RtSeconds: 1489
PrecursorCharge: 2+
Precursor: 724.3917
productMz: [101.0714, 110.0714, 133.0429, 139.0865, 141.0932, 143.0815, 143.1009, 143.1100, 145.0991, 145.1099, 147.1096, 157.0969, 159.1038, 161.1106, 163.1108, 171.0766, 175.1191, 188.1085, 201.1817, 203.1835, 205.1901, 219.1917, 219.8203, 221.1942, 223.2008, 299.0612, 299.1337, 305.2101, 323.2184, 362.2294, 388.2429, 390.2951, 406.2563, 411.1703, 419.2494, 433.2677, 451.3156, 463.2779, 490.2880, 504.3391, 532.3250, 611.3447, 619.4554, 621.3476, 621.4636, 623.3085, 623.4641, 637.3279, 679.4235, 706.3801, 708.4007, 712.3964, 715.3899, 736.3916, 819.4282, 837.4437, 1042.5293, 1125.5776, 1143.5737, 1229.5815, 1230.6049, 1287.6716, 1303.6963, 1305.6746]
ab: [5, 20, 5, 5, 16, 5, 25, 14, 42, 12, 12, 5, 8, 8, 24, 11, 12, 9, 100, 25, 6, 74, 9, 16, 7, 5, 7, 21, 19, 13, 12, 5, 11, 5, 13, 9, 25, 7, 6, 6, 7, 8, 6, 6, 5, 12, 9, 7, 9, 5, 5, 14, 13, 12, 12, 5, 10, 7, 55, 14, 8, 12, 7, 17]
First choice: (itraq8)-TGC(cam)LTC(cam)K(itraq8)
Probability correct: 0.90
Modifications: an iTRAQ 8-plex tag on the N-terminus, carbamidomethylation on C3, carbamidomethylation on C6 and an iTRAQ 8-plex tag on K7; Precursor mass error: -6.6 ppm; Cleavages seen: 6 of 6; Measured neutral mass: 1446.769 Da
Marked peaks:
451.3156  y1
611.3447  y2
712.3964  y3
1042.5293  y6
406.2563  b1
463.2779  b2
623.3085  b3
736.3916  b4
837.4437  b5
819.4282  b5-H2O
708.4007  a4
715.3899  prec-H2O^2
133.0429  Imm-C(cam)
305.2101  whole tag

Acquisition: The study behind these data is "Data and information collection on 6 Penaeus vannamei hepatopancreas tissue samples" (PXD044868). Sample from Penaeus vannamei. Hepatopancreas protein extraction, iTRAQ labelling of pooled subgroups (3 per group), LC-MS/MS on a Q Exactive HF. Conditions of this sample: material: hepatopancreas; treatment: white spot syndrome virus infection; time: 12 h post infection. The digest was prepared with trypsin. The peptides were measured on Q Exactive HF.